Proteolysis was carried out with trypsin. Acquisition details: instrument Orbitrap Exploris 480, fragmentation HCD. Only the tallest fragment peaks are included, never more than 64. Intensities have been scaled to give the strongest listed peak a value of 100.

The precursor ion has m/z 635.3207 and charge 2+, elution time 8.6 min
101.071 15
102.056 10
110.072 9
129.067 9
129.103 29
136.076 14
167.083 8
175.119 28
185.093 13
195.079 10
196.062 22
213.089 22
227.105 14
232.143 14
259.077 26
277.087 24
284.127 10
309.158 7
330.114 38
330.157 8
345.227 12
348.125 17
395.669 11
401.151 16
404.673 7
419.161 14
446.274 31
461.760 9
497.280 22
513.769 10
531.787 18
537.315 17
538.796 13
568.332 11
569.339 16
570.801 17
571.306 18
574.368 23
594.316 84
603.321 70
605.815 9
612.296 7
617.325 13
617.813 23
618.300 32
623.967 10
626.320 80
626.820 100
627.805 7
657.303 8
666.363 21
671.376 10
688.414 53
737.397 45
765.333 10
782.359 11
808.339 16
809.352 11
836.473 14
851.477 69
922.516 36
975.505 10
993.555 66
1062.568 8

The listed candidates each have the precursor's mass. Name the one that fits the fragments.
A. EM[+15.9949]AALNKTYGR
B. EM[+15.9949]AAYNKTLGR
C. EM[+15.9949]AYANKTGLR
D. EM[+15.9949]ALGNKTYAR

B = EM[+15.9949]AAYNKTLGR.

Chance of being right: 99%
Explained peaks: 102.056: a1; 136.076: immonium Y; 175.119: y1; 213.089: b2-CH4SO; 232.143: y2; 259.077: b2-H2O; 277.087: b2; 284.127: b3-CH4SO; 330.114: b3-H2O; 345.227: y3; 348.125: b3; 401.151: b4-H2O; 419.161: b4; 446.274: y4; 461.760: y8(2+); 497.280: y9(2+); 538.796: y10-CH4SO(2+); 570.801: y10(2+); 571.306: y10(2+)+i; 574.368: y5; 603.321: precursor-CH4SO(2+); 626.320: precursor-H2O(2+); 626.820: precursor-H2O(2+)+i; 671.376: y6-NH3; 688.414: y6; 851.477: y7; 922.516: y8; 993.555: y9